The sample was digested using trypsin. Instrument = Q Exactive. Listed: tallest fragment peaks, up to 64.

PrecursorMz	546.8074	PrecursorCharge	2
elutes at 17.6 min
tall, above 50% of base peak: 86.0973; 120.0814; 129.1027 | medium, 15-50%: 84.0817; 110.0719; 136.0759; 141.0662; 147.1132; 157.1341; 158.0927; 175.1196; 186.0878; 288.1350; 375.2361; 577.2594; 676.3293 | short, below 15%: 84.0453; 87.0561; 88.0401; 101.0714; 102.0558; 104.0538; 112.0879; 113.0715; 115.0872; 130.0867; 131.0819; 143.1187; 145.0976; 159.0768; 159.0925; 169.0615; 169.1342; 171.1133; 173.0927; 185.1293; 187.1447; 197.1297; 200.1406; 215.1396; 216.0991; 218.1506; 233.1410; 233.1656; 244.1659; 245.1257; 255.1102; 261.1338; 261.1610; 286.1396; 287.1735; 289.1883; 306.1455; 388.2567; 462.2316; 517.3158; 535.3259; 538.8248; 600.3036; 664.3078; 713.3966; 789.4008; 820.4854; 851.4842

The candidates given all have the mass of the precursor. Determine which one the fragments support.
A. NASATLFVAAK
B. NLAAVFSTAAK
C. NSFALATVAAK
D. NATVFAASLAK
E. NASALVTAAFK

Answer: A

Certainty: 0.99
Peak labels:
  129.10 y1-H2O
  86.10 imm(L/I)
  120.08 imm(F)
  84.08 imm(K-NH3)
  158.09 a2
  375.24 y7²⁺
  147.11 y1
  186.09 b2
  87.06 a1
  130.09 y1-NH3
  289.19 y3
  535.33 y5
  218.15 y2
  255.11 b3-H2O
  388.26 y4
  245.13 a3
  169.06 b2-NH3
  200.14 y2-H2O